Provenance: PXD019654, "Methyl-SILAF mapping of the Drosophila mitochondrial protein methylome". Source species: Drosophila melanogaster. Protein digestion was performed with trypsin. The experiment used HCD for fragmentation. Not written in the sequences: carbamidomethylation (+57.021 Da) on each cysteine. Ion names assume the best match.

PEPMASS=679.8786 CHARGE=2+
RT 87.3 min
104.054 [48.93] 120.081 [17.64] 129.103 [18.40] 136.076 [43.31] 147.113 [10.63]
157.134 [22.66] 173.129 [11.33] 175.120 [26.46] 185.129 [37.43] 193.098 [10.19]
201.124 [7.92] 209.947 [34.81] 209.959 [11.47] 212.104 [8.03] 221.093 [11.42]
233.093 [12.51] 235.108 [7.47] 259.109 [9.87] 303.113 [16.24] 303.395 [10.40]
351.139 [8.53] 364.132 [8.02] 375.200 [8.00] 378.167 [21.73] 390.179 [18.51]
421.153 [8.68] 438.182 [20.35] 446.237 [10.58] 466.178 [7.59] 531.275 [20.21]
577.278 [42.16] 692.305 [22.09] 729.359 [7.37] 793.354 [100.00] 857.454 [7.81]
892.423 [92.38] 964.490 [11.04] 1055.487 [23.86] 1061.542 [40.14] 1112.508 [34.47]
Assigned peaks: {"y1-H2O": 129.103, "imm(Y)": 136.076, "y1": 147.113, "a2": 157.134, "b2": 185.129, "y9++": 531.275, "y8": 964.490, "y9": 1061.542}
Candidates:
1. ALLPNQNNAYLK	0.85
2. something else	0.15
Modified residues: none
Chemical formula: C61H99N17O18
Error: +5.3 ppm
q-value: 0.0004
Protein: Imaginal disk growth factor 6 (Idgf6, Q23997)
Organism: Drosophila melanogaster
Precursor neutral mass: 1357.743 Da
Residues the ladder does not order: A1-L2, N5-L11